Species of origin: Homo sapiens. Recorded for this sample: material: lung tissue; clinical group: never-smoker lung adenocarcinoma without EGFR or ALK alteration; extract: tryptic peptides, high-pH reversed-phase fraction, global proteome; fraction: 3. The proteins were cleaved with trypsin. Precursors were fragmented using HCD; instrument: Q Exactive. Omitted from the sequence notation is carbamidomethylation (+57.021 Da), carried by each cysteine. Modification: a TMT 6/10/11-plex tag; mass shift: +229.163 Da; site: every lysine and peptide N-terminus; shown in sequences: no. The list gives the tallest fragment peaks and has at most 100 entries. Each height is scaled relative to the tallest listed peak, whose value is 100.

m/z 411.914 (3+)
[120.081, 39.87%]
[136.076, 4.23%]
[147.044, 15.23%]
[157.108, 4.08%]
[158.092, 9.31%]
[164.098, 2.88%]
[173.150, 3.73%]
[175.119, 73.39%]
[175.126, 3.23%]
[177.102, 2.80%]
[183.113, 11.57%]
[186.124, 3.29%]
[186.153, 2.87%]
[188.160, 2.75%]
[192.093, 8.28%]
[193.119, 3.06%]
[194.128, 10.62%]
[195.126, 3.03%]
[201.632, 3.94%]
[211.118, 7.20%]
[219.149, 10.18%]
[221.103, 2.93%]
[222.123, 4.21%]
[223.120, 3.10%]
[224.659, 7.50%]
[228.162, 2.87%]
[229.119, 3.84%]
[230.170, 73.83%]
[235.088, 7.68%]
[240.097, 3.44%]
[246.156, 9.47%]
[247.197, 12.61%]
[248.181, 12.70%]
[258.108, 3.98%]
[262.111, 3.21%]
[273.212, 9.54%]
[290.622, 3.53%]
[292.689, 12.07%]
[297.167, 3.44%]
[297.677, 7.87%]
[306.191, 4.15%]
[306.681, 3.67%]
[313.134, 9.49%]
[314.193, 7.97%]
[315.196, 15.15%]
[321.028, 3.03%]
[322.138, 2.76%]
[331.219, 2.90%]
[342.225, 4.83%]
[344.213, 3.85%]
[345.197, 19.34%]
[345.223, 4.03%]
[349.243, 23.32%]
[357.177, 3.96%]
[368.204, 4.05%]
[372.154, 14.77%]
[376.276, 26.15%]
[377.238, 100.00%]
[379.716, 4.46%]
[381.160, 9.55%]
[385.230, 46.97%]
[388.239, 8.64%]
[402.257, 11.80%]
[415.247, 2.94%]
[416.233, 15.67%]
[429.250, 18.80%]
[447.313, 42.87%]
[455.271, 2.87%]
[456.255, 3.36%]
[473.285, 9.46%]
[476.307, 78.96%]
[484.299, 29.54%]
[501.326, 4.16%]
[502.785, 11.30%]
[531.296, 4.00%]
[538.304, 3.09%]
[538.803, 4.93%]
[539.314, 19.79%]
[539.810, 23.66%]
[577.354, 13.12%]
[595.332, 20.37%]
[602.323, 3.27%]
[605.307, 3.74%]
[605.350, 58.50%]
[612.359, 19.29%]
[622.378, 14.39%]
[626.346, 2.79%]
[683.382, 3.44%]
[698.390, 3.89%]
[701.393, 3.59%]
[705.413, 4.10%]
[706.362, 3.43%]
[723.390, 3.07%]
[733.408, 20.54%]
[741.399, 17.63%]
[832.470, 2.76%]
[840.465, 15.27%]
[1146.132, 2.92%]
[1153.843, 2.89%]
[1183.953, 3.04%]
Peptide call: FVEQVARR
Chance of being right: 99%
Could also be: none found
PTMs: only the fixed ones; Elemental formula: C52[13C]4H93N16[15N]O14; Cleavages seen: 7 of 7; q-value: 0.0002; Protein's organism: Homo sapiens; Precursor neutral mass: 1232.720 Da; Residues whose order the peaks leave open: none
Fragment matches:
120.081 → imm(F)
157.108 → y1-18
158.092 → y1-17
175.119 → y1
193.119 → y3-17^2
201.632 → y3^2
229.119 → int. VE
230.170 → cleaved tag
240.097 → int. EQ-18
258.108 → int. EQ
306.681 → y5-17^2
314.193 → y2-17
315.196 → y5^2
331.219 → y2
349.243 → a1
357.177 → int. VEQ
377.238 → b1
379.716 → y6^2
385.230 → y3-17
402.257 → y3
429.250 → y7^2
455.271 → int. QVAR
476.307 → b2
484.299 → y4-17
501.326 → y4
577.354 → a3
605.350 → b3
612.359 → y5-17
705.413 → a4
733.408 → b4
741.399 → y6-17
832.470 → b5
840.465 → y7-17